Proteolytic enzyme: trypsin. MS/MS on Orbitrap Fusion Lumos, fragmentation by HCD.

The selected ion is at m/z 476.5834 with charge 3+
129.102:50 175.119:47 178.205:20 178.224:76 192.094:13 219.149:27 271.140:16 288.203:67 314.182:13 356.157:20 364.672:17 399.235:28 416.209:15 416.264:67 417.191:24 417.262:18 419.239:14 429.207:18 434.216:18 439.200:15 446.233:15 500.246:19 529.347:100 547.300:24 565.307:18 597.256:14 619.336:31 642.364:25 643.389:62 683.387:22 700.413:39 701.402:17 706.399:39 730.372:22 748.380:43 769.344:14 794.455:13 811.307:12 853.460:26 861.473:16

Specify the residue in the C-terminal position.
Arginine, R.

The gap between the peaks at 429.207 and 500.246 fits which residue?
That is a gap of 71.039, so it matches alanine (A) (residue mass 71.037).

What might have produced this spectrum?
AK(+114.04)DANNGNLQLR (confidence 99%)

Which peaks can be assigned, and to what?
529.35: y4; 416.26: y3; 288.20: y2; 643.39: y5; 175.12: y1; 700.41: y6; 399.24: y3-17; 683.39: y6-17; 356.16: b6-17^2; 500.25: b4; 429.21: b3; 364.67: b6^2; 597.26: b5-17; 314.18: b2

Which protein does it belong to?
Lupus La protein (SSB, P05455), residues 286 to 297.

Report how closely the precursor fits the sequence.
From the calculated m/z, 476.5832, an error of +0.5 ppm follows.

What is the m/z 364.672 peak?
That peak, m/z 364.672, is b6^2: the first 6 residues (AKDANN), charge 2+.

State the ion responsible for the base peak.
The ion observed at m/z 529.347 is y4. It represents the last 4 residues (LQLR), charge 1+.